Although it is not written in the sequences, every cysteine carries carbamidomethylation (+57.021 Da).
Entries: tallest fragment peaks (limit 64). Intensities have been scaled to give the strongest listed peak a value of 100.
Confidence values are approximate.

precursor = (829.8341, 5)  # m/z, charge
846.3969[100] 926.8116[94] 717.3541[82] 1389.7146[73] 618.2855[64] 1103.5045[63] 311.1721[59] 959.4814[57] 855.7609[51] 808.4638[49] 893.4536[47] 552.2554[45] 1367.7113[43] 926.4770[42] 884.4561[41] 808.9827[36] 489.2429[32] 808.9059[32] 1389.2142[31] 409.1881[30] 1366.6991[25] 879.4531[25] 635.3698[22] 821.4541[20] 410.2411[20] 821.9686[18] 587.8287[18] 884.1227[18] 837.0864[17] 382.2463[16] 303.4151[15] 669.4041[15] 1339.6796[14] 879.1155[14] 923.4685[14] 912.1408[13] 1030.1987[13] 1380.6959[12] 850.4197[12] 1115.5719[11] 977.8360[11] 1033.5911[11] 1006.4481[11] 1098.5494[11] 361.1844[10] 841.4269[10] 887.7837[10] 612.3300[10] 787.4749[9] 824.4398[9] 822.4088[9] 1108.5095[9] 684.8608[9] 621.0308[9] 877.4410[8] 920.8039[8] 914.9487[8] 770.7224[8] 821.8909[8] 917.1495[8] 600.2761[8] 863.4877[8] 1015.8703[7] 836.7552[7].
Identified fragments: nothing assigned
Call: unidentified
Observed mass: 4144.134 Da

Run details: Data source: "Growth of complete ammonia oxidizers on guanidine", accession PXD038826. Taxon: Candidatus Nitrospira inopinata. For digestion, trypsin was used. The fragmentation method was HCD, and the measurements were made on Q Exactive HF.